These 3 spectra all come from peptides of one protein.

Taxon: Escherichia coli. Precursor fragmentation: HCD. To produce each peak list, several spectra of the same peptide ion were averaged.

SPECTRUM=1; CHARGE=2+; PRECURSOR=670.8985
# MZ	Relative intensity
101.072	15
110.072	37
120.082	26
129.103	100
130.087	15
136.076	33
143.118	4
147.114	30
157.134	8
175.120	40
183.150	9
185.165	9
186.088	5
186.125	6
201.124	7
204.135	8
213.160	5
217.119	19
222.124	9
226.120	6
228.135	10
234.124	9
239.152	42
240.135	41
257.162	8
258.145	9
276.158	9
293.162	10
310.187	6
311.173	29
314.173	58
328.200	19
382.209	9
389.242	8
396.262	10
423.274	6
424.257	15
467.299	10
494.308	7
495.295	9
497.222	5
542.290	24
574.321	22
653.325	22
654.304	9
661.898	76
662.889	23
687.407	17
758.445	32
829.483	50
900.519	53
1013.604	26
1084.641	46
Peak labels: {"a1": 101.07, "y1-H2O": 129.10, "y1-NH3": 130.09, "y1": 147.11, "int. GQ": 186.09, "b2-H2O": 239.15, "b2-NH3": 240.14, "b2": 257.16, "y2-H2O": 258.15, "y2": 276.16, "b3-H2O": 310.19, "b3-NH3": 311.17, "b3": 328.20, "y3": 389.24, "b4-H2O": 423.27, "b4-NH3": 424.26, "b5-H2O": 494.31, "b5-NH3": 495.30, "y5": 574.32, "parent-H2O++": 661.90, "y6": 687.41, "y7": 758.45, "y8": 829.48, "y9": 900.52, "y10": 1013.60, "y11": 1084.64}
Proposed sequence: QKALAAALGQIEK
Reliability: 0.99

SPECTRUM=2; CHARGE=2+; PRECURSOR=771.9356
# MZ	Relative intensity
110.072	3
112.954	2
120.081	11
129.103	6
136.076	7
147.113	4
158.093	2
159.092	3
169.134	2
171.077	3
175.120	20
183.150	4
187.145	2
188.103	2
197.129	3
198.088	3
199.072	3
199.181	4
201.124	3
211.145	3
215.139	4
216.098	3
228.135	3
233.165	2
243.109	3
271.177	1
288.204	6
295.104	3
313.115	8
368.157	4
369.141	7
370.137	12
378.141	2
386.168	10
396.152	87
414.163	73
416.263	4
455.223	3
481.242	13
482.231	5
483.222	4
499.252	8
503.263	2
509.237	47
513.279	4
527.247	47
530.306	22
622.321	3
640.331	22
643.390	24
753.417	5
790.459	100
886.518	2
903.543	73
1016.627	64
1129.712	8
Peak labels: {"imm. F": 120.08, "y1-NH3": 158.09, "a2": 171.08, "y1": 175.12, "int. TL-CO": 187.15, "int. NT-CO": 188.10, "int. TL-H2O": 197.13, "int. NT-H2O": 198.09, "b2": 199.07, "int. TL": 215.14, "int. NT": 216.10, "int. IN": 228.14, "int. NQ": 243.11, "y2-NH3": 271.18, "y2": 288.20, "b3-H2O": 295.10, "b3": 313.12, "a4": 386.17, "b4-H2O": 396.15, "b4": 414.16, "y3": 416.26, "a5": 499.25, "int. FINQ": 503.26, "b5-H2O": 509.24, "y4-NH3": 513.28, "b5": 527.25, "y4": 530.31, "b6-H2O": 622.32, "b6": 640.33, "y5": 643.39, "b7": 753.42, "y6": 790.46, "y7-NH3": 886.52, "y7": 903.54, "y8": 1016.63, "y9": 1129.71}
Proposed sequence: Q[-17.0265]SNTLLIFINQIR
Reliability: 0.99

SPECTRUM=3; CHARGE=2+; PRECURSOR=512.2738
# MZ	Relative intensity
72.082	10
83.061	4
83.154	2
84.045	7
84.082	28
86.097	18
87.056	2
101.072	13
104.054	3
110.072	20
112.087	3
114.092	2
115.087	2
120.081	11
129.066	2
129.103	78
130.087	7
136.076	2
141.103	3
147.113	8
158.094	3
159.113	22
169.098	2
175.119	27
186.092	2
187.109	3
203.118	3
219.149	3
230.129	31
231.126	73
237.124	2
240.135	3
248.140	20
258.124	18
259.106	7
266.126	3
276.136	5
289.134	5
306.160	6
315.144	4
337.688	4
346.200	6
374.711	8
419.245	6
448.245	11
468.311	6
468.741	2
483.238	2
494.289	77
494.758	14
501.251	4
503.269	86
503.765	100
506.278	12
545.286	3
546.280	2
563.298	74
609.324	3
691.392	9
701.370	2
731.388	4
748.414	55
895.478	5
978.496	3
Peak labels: {"imm. Q-NH3": 84.05, "imm. K-NH3": 84.08, "imm. L/I": 86.10, "a1": 101.07, "imm. M": 104.05, "imm. R-NH3": 112.09, "imm. F": 120.08, "y1-NH3": 158.09, "y1": 175.12, "b4++": 231.13, "a2": 248.14, "b2-H2O": 258.12, "b2-NH3": 259.11, "b2": 276.14, "y2-NH3": 289.13, "y2": 306.16, "b3-H2O": 315.14, "y6-NH3++": 337.69, "y6++": 346.20, "y7++": 374.71, "y3": 419.25, "y8++": 448.25, "b5-NH3": 501.25, "parent-H2O++": 503.27, "parent-NH3++": 503.77, "y4": 506.28, "y5-H2O": 545.29, "y5": 563.30, "y6": 691.39, "b7-NH3": 701.37, "y7-NH3": 731.39, "y7": 748.41, "y8": 895.48}
Proposed sequence: QFGKGSIMR
Reliability: 0.99

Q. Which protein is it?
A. Protein RecA (recA, P0A7G6).

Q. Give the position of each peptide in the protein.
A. QKALAAALGQIEK (8-20), QFGKGSIMR (21-29), QSNTLLIFINQIR (185-197).

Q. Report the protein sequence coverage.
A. The peptides include 35 of the 353 residues of the protein (10%).